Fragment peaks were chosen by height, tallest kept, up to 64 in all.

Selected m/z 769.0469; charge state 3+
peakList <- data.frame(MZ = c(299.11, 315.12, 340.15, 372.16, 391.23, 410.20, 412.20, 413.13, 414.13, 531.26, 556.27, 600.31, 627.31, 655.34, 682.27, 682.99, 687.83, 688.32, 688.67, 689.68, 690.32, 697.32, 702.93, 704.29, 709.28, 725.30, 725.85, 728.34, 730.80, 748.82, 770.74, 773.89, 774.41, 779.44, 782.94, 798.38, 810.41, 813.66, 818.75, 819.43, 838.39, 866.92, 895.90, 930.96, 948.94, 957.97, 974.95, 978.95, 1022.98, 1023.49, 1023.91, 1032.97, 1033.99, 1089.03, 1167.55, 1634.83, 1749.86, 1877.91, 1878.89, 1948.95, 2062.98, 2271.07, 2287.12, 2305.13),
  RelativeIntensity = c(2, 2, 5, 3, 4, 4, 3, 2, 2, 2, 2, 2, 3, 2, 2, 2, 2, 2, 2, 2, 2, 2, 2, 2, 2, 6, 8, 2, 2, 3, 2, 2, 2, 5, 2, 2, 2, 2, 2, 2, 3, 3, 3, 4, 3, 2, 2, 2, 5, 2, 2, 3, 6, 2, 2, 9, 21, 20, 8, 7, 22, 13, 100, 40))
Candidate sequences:
1. QLDAQDALNHYQEQFIFPK, near certain
Calculated mass: 2304.1175 Da
Error: +0.6 ppm
Bond coverage: 10 of 18
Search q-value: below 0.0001
Protein: Kynureninase (kynU, A5FMM4)
Measured neutral mass: 2304.119 Da
Explained peaks: 340.15 b3-17, 391.23 y3, 410.20 b4-18, 556.27 b5, 600.31 y9^2+, 688.67 y17^3+, 690.32 b12-18^2+, 725.30 b7-17, 725.85 y11^2+, 773.89 y12-17^2+, 779.44 y6, 838.39 b8-17, 866.92 y14-17^2+, 948.94 b16-18^2+, 1022.98 b17-17^2+, 1023.49 y17-18^2+, 1089.03 y18^2+, 1634.83 y13, 1749.86 y14, 1877.91 y15, 1948.95 y16, 2305.13 precursor

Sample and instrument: The origin of the sample is Flavobacterium johnsoniae. Recorded for this sample: medium: CYE medium. Digestion protease: trypsin. Acquisition was done on timsTOF Pro.